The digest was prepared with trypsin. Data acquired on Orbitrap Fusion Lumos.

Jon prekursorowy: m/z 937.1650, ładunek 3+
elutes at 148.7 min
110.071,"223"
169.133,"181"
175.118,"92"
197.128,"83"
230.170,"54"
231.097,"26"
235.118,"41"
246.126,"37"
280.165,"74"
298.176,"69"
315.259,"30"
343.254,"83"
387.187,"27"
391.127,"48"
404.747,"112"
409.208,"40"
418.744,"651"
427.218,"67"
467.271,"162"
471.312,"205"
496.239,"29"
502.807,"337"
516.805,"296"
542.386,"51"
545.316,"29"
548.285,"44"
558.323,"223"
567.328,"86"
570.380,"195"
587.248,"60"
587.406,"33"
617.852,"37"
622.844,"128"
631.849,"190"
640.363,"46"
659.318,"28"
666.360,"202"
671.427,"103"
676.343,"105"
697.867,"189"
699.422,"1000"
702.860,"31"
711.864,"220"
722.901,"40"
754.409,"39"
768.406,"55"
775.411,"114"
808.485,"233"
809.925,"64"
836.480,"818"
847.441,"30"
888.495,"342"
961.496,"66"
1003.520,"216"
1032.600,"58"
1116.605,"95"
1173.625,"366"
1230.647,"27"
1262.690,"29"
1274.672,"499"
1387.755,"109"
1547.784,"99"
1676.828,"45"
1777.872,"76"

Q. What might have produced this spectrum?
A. [TMT6plex]-LQVEHPVTEC[Carbamidomethyl]ITGLDLVQEMIR
Est. probability: 0.99

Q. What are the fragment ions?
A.
110.071: H immonium
169.133: internal PV-CO
175.118: y1
197.128: internal PV
230.170: whole tag
231.097: internal TE
235.118: internal HP
280.165: internal PVT-H2O
298.176: internal PVT
315.259: a1
343.254: b1
387.187: internal TGLD
391.127: internal TEC[Carbamidomethyl]
418.744: b5²⁺
427.218: internal PVTE
467.271: b6²⁺
471.312: b2
516.805: b7²⁺
542.386: a3
548.285: y4
558.323: b8-H2O²⁺
567.328: b8²⁺
570.380: b3
587.248: internal PVTEC[Carbamidomethyl]
622.844: b9-H2O²⁺
631.849: b9²⁺
659.318: y5-NH3
671.427: a4
676.343: y5
699.422: b4
702.860: b10-H2O²⁺
711.864: b10²⁺
768.406: b11²⁺
775.411: y6
808.485: a5
809.925: b12-H2O²⁺
836.480: b5
847.441: b13²⁺
888.495: y7
961.496: b15²⁺
1003.520: y8
1032.600: b7
1116.605: y9
1173.625: y10
1262.690: b9
1274.672: y11
1387.755: y12
1547.784: y13
1676.828: y14
1777.872: y15

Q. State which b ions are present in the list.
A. b1, b2, b3, b4, b5, b6, b7, b8, b9, b10, b11, b13 and b15.

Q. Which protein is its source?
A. Propionyl-CoA carboxylase alpha chain, mitochondrial (PCCA, A0ABI7WMW2), residues 383 to 404.

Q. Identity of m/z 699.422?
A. m/z: 699.422 | Ion: b4 | Description: the first 4 residues (LQVE), charge 1+